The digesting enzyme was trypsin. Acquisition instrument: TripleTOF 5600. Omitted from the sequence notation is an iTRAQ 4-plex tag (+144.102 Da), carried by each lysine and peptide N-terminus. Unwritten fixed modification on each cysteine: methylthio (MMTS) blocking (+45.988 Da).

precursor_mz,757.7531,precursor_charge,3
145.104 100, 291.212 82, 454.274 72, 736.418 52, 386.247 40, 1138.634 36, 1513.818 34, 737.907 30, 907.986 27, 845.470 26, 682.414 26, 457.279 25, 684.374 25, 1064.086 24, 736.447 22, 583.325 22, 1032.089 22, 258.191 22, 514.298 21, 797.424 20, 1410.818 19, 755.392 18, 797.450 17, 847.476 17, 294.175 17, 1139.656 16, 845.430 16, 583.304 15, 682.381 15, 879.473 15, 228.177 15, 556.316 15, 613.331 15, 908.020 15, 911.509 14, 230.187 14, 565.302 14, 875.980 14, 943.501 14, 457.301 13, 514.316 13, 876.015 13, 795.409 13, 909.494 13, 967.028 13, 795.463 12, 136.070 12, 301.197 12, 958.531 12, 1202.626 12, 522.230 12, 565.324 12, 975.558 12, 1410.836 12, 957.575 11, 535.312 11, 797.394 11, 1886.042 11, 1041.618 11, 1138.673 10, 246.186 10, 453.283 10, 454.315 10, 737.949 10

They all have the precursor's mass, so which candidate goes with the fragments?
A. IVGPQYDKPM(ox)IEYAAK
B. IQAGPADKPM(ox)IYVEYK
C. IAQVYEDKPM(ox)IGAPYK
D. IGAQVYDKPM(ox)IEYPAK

The answer is IQAGPADKPM(ox)IYVEYK, option B.

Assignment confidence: 98%
Fragment annotation:
mz,ion
291.212,y1 +K
454.274,y2 +Y
583.325,y3 +E
682.381,y4 +V
958.531,y6 +IY
1202.626,y8 +PM(ox)
737.907,y9++ +K
879.473,y12++ +PAD
907.986,y13++ +G
943.501,y14++ +A
258.191,b1 +I
386.247,b2 +Q
514.316,b4 +AG
797.424,b7 +PAD
535.312,b8++ +K
909.494,b14++
565.302,y3-H2O
1410.818,y9-CH4SO
875.980,y13-CH4SO++
736.418,p-CH4SO+++
556.316,internal PADK